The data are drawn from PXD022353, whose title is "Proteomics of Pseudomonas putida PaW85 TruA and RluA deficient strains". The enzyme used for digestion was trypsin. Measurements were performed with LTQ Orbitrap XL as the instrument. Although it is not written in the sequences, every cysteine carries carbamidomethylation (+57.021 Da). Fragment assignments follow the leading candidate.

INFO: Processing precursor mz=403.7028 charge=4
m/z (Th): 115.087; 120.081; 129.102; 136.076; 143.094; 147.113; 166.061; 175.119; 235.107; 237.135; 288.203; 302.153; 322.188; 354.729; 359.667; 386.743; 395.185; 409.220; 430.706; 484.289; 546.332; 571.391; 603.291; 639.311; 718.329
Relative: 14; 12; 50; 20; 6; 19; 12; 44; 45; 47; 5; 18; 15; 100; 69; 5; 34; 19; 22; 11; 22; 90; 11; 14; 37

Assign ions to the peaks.
175.119 is y1 +R, 409.220 is y3 +YA, 302.153 is y5^2 +GH, 718.329 is y6 +N[Deamidated], 359.667 is y6^2, 395.185 is y7^2 +A, 430.706 is y8^2 +A, 639.311 is b6, 136.076 is imm Y

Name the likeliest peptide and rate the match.
- GTHTELLAAN[Deamidated]GHYAR [99%]

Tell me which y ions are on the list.
y1, y3, y5, y6, y7 and y8.

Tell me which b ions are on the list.
b6.